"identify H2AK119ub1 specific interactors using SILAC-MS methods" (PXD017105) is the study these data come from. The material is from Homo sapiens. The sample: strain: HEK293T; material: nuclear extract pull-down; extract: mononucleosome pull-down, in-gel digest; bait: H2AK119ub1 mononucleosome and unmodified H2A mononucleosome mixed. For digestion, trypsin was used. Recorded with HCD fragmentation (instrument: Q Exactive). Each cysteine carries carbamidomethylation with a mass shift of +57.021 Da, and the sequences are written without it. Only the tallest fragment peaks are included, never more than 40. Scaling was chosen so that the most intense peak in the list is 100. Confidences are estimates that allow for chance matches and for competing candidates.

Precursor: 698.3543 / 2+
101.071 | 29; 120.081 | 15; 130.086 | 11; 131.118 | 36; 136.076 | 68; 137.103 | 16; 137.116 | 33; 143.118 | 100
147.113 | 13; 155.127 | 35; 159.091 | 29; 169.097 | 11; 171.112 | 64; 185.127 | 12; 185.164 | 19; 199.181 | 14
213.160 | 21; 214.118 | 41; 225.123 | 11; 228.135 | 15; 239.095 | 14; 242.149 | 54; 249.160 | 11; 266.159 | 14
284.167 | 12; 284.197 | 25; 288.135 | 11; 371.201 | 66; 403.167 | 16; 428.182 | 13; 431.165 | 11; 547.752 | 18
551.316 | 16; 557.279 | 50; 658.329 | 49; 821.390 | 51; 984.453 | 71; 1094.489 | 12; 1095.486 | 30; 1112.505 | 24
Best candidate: GLLQYYTWSEK[+8.0142] (99%)
Mods: a heavy SILAC label on K11; Elemental formula: C60[13C]6H94N12[15N]2O19; Theoretical neutral mass: 1394.6962 Da; Share of listed intensity explained: 73%; Bond coverage: 9 of 10; From protein: TATA box-binding protein-associated factor RNA polymerase I subunit A (TAF1A, Q15573); Location: 184-194; Species: Homo sapiens
Assignments: imm. Q at 101.071; imm. Y at 136.076; y1-H2O at 137.116; a2 at 143.118; y1 at 155.127; imm. W at 159.091; b2 at 171.112; LQ internal at 242.149; y2-H2O at 266.159; y2 at 284.167; b3 at 284.197; TW internal at 288.135; y3 at 371.201; YYT internal at 428.182; y8-H2O++ at 547.752; y4 at 557.279; y5 at 658.329; y6 at 821.390; y7 at 984.453; y8-NH3 at 1095.486; y8 at 1112.505